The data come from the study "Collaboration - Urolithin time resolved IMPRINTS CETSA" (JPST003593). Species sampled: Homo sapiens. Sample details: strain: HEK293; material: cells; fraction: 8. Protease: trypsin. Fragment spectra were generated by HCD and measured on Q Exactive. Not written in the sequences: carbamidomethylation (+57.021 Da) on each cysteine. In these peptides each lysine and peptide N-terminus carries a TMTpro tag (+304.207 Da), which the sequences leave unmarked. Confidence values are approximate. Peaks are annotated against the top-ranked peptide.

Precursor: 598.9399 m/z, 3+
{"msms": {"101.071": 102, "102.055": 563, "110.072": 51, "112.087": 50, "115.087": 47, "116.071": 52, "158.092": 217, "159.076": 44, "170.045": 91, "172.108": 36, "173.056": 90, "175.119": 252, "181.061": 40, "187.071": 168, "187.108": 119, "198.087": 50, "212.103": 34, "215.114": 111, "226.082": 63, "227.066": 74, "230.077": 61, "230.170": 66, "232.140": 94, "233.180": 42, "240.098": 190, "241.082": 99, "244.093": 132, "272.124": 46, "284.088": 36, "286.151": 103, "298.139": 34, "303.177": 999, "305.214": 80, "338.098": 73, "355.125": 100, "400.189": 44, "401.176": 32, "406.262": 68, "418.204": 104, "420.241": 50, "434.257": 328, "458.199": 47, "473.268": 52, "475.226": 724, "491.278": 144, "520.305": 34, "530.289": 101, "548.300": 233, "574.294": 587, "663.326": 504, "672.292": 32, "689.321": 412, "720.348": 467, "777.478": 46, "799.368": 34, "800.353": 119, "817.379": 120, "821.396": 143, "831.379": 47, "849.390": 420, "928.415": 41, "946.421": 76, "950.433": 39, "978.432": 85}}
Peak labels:
101.07,imm Q
102.06,imm E
112.09,imm R-NH3
158.09,y1-NH3
159.08,internal GE-CO
173.06,internal GD
175.12,y1
187.07,internal GE
215.11,y2-NH3
230.08,internal GGD
232.14,y2
244.09,internal QD
272.12,internal DVG
286.15,y3-NH3
303.18,y3
305.21,whole tag
401.18,y4-NH3
406.26,a1
418.20,y4
434.26,b1
458.20,y5-NH3
473.27,b2-H2O
475.23,y5
491.28,b2
520.31,a3
530.29,b3-H2O
548.30,b3
574.29,y6
663.33,b4
672.29,y7-NH3
689.32,y7
720.35,b5
799.37,y8-H2O
800.35,y8-NH3
817.38,y8
821.40,a6
831.38,b6-H2O
849.39,b6
928.42,y9-H2O
946.42,y9
950.43,a7
978.43,b7
Best hit: EGGDGEEQDVGDAGR (prob. 99%)
Modifications: only the fixed ones
Backbone bonds with an ion: 14 of 14
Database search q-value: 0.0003
From protein: Leucine-rich repeat-containing protein 47 (LRRC47, Q8N1G4)
Species: Homo sapiens